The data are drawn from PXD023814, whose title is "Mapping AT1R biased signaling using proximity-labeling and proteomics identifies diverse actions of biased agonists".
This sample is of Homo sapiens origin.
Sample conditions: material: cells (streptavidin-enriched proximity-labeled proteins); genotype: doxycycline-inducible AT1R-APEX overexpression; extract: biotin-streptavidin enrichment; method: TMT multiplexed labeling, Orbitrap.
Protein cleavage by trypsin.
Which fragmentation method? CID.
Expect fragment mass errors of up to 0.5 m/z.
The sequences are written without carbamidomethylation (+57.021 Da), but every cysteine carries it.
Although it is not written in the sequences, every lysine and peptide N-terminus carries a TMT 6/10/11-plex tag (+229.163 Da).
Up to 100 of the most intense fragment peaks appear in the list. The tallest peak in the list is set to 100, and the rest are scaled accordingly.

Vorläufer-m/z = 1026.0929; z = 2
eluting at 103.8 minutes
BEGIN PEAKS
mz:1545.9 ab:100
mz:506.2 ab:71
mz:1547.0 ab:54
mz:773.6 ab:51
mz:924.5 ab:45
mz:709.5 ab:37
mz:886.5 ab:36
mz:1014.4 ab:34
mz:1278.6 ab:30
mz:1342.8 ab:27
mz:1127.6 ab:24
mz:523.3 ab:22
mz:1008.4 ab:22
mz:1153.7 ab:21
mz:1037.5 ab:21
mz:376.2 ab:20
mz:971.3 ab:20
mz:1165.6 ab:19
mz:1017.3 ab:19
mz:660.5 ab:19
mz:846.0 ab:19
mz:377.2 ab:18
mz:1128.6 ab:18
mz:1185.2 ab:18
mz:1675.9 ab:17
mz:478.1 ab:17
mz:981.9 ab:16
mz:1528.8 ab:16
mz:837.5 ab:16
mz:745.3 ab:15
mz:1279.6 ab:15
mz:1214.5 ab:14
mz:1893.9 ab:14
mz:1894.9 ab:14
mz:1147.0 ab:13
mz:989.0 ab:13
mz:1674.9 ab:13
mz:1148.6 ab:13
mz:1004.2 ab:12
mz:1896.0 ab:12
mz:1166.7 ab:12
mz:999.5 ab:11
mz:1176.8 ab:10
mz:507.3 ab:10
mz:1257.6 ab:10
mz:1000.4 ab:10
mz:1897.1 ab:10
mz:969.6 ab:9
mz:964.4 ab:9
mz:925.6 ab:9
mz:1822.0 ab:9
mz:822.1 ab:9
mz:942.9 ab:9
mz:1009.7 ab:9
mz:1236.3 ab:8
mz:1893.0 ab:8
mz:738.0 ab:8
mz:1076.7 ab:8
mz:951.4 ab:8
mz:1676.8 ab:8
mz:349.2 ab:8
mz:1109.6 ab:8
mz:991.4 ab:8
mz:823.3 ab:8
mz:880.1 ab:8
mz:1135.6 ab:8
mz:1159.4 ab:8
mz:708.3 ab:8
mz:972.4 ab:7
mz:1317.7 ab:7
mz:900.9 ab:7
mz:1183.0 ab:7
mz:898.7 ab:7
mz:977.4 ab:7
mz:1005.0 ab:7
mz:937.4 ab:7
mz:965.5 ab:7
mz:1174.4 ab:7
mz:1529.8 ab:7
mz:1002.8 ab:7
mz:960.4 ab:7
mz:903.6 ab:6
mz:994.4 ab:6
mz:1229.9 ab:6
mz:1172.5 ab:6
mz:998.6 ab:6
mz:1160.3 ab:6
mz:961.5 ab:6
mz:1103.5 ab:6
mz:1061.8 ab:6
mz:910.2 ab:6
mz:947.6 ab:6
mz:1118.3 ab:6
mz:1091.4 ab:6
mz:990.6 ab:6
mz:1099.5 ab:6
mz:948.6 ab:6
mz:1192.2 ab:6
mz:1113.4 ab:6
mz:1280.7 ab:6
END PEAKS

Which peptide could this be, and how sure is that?
FEPGILQLSQWFK (prob. 99%)

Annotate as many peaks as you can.
376.2 (y1), 523.3 (y2), 709.5 (y3), 837.5 (y4), 924.5 (y5), 1037.5 (y6), 1165.6 (y7), 1278.6 (y8), 1545.9 (y11), 1674.9 (y12), 506.2 (b2), 660.5 (b4), 886.5 (b6), 1014.4 (b7), 1127.6 (b8), 1214.5 (b9), 1342.8 (b10), 1528.8 (b11), 1675.9 (b12), 1148.6 (y7-NH3), 1109.6 (b8-H2O), 349.2 (a1), 478.1 (a2), 745.3 (a5), 773.6 (y11^2 or b5), 1017.3 (precursor-H2O^2), 507.3 (b2 isotope), 925.6 (y5 isotope), 1128.6 (b8 isotope), 1166.7 (y7 isotope), 1279.6 (y8 isotope), 1529.8 (b11 isotope), 1547.0 (y11 isotope), 1676.8 (b12 isotope)